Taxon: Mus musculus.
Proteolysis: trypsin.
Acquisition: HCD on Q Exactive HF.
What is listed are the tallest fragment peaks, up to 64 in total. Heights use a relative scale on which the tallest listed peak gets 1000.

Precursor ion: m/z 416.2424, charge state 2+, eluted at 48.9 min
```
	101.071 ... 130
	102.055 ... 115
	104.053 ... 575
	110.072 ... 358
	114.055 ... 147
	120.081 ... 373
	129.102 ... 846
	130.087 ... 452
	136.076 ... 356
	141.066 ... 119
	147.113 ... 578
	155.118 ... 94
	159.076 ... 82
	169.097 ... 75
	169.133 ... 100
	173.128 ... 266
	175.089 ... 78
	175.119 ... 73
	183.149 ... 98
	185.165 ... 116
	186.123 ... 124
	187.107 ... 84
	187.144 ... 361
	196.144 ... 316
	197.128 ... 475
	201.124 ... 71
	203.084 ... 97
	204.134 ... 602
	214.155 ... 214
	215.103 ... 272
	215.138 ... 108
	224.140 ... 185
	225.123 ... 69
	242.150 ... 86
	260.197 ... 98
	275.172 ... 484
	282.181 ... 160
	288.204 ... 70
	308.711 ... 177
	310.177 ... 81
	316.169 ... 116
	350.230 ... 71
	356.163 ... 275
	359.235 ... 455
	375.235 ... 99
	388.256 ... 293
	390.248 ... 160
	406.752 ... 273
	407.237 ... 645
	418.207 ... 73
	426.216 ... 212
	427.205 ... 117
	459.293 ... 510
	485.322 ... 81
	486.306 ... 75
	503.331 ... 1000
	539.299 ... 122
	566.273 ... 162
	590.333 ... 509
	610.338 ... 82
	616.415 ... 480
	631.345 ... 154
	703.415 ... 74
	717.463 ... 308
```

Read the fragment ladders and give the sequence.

The 2+ precursor at m/z 416.2424 corresponds to a neutral mass of 830.470 Da.

y series, C-terminal end first, starting from the mass of water plus a proton (19.018):
y1 147.113: +128.095 = K
y2 204.134: +57.021 = G
y3 275.172: +71.038 = A
y4 388.256: +113.084 = L/I
y5 459.293: +71.037 = A
y6 590.333: +131.040 = M
y7 703.415: +113.082 = L/I
Last y -> MH+ (whole peptide): 128.06 = Q

The match is the peptide QLMALAGK. Its calculated mass is 830.468 Da. Telling L from I takes more than these masses.

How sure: confident
Fragment matches: 101.071: a1, 104.053: Imm-M, 129.102: y1-H2O, 130.087: y1-NH3, 147.113: y1, 175.089: internal MA-CO, 186.123: y2-H2O, 187.107: y2-NH3, 203.084: internal MA, 204.134: y2, 214.155: a2, 224.140: b2-H2O, 225.123: b2-NH3, 242.150: b2, 275.172: y3, 316.169: internal LMA, 356.163: b3-NH3, 388.256: y4, 407.237: precursor-H2O++, 426.216: b4-H2O, 427.205: b4-NH3, 459.293: y5, 539.299: b5-H2O, 590.333: y6, 610.338: b6-H2O, 703.415: y7